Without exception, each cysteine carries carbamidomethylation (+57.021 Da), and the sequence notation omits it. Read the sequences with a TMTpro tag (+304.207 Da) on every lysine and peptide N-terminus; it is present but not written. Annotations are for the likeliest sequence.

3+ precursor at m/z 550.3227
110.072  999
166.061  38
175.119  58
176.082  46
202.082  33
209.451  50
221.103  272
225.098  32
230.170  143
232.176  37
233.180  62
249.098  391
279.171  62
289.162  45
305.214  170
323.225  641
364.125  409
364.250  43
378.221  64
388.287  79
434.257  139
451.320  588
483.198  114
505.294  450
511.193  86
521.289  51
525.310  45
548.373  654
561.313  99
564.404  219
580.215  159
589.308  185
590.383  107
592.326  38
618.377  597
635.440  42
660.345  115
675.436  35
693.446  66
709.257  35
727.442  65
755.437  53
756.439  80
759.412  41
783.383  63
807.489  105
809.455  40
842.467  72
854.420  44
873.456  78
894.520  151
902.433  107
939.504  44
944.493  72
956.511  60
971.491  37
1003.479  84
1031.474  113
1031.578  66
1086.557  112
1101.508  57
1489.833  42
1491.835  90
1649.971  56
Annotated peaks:
| m/z | ion |
|---|---|
| 110.072 | imm(H) |
| 202.082 | int SN |
| 225.098 | int HS |
| 305.214 | intact tag |
| 378.221 | b4²⁺ |
| 434.257 | b1 |
| 451.320 | y1 |
| 505.294 | b2 |
| 564.404 | y2 |
| 590.383 | a3 |
| 618.377 | b3 |
| 675.436 | y3-H2O |
| 693.446 | y3 |
| 727.442 | a4 |
| 755.437 | b4 |
| 807.489 | y4 |
| 842.467 | b5 |
| 894.520 | y5 |
| 956.511 | b6 |
| 1031.578 | y6 |
Top hit: EAIHSNELK
Estimated confidence: firm
Monoisotopic mass: 1647.9441 Da; Explained intensity: 44%; Cleavages seen: 8 of 8; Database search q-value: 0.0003; Protein match: Serine/threonine-protein kinase MRCK alpha (CDC42BPA, A0A9F2QZI7); Protein positions: 499-507; Taxon: Python bivittatus; Order not shown by the fragments: none

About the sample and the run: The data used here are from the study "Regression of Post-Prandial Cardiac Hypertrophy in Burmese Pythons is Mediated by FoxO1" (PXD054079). The sample under study is from Python bivittatus. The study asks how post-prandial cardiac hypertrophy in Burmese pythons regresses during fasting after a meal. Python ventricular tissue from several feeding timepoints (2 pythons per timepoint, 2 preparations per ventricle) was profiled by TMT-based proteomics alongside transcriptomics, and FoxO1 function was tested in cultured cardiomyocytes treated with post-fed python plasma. Recorded for this sample: material: heart ventricle tissue; mixed: pooled feeding timepoints (TMT multiplex). Cleaved with trypsin. Acquired on Q Exactive HF-X. These are deconvoluted peaks, so an ion of higher charge, the precursor included, can appear at its 1+ m/z.